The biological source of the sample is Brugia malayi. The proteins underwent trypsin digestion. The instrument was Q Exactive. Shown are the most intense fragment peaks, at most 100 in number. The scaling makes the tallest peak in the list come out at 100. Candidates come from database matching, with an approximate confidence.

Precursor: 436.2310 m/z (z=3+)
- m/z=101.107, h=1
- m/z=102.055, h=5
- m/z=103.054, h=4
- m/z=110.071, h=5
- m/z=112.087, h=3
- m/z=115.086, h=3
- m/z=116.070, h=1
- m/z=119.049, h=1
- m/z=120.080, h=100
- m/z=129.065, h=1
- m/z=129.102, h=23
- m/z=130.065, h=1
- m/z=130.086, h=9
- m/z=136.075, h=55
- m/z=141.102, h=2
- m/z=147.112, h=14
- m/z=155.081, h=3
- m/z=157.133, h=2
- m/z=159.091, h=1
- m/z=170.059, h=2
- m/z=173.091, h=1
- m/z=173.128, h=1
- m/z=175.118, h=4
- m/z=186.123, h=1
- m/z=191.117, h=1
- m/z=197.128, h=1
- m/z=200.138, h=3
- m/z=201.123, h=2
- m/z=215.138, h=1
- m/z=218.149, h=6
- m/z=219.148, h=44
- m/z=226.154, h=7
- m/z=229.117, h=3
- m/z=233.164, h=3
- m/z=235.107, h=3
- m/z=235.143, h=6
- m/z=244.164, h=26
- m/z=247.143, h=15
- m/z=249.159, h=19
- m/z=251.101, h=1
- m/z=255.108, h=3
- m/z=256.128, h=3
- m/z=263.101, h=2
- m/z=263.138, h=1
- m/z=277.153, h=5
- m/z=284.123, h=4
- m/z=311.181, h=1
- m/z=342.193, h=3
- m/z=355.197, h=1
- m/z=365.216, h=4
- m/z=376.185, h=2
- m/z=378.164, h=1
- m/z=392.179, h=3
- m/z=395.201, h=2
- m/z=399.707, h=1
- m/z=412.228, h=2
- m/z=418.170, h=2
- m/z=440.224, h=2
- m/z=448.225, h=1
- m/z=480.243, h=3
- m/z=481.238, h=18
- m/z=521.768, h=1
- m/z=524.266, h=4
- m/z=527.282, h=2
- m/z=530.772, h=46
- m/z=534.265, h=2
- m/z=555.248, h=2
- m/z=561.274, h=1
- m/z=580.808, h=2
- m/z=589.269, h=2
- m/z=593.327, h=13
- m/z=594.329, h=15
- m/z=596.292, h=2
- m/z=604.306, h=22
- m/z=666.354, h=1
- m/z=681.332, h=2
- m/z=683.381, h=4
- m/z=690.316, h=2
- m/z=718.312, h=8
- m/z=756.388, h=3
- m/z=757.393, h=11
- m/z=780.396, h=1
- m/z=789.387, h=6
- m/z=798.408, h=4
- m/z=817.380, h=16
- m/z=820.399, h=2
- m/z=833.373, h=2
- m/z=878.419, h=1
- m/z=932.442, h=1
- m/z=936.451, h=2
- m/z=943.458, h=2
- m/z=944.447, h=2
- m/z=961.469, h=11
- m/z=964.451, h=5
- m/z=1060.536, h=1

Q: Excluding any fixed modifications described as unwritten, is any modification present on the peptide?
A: Nope.

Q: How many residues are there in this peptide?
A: 11 residues.

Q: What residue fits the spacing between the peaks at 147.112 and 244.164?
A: The gap comes to 97.052. The residue that fits is proline (P), residue mass 97.053.

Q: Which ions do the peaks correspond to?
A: 101.107 = imm K, 102.055 = imm E, 112.087 = imm R-NH3, 120.080 = imm F, 129.102 = y1-H2O, 130.086 = y1-NH3, 136.075 = imm Y, 147.112 = y1, 155.081 = int. PG, 219.148 = a2, 226.154 = y2-H2O, 235.143 = int. VY-CO, 244.164 = y2, 247.143 = b2, 263.138 = int. VY, 284.123 = int. PGE, 311.181 = int. RPG, 342.193 = y6++, 355.197 = y3-H2O, 378.164 = int. VYD, 399.707 = y7++, 440.224 = int. RPGE, 481.238 = y8++, 521.768 = y9-H2O++, 527.282 = y5, 530.772 = y9++, 534.265 = int. VYDR, 604.306 = y10++, 666.354 = y6-NH3, 683.381 = y6, 780.396 = b6, 798.408 = y7, 943.458 = y8-H2O, 944.447 = y8-NH3, 961.469 = y8, 1060.536 = y9

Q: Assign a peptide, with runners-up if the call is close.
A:
1. VFVYDRPGEPK (0.99)
Probably co-isolated: LYLDFAK, 2+, precursor 435.24. Ions: 218.149 = y2, 277.153 = b2, 365.216 = y3, 480.243 = y4, 593.327 = y5, 756.388 = y6